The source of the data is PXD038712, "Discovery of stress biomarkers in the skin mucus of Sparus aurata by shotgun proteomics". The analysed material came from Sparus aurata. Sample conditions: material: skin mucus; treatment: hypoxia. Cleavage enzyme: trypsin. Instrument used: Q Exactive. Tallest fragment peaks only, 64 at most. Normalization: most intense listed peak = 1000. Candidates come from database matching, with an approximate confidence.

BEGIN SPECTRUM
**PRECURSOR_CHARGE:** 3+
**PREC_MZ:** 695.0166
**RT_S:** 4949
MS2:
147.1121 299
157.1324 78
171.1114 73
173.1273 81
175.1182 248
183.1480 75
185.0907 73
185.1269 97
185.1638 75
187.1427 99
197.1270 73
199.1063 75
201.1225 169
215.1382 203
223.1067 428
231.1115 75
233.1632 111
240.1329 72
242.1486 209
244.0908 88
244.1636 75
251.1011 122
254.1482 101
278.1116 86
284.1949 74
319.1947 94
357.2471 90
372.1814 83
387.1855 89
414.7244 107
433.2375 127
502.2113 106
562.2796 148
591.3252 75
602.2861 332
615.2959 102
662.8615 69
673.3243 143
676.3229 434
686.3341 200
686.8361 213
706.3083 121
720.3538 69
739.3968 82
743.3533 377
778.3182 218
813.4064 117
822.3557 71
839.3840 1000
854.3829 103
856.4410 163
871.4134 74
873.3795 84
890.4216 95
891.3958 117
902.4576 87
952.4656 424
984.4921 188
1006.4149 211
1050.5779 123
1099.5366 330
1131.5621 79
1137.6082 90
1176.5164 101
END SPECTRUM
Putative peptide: LQKEEDIQFLYNENTAK (99%)
Formula: C92H143N23O32
Calculated monoisotopic mass: 2082.0269 Da
Precursor error: +0.5 ppm
From protein: Isoleucine--tRNA ligase, cytoplasmic (IARS1, A0A671U5C9)
Organism: Sparus aurata
Ions assigned: 147.1121 -> y1, 201.1225 -> y2-NH3, 242.1486 -> b2, 244.0908 -> internal NE, 278.1116 -> internal YN, 319.1947 -> y3, 372.1814 -> b6^2, 387.1855 -> internal KEE, 433.2375 -> y4, 502.2113 -> internal KEED, 562.2796 -> y5, 676.3229 -> y6, 743.3533 -> b6, 822.3557 -> y7-NH3, 839.3840 -> y7, 856.4410 -> b7, 952.4656 -> y8, 984.4921 -> b8, 1099.5366 -> y9, 1131.5621 -> b9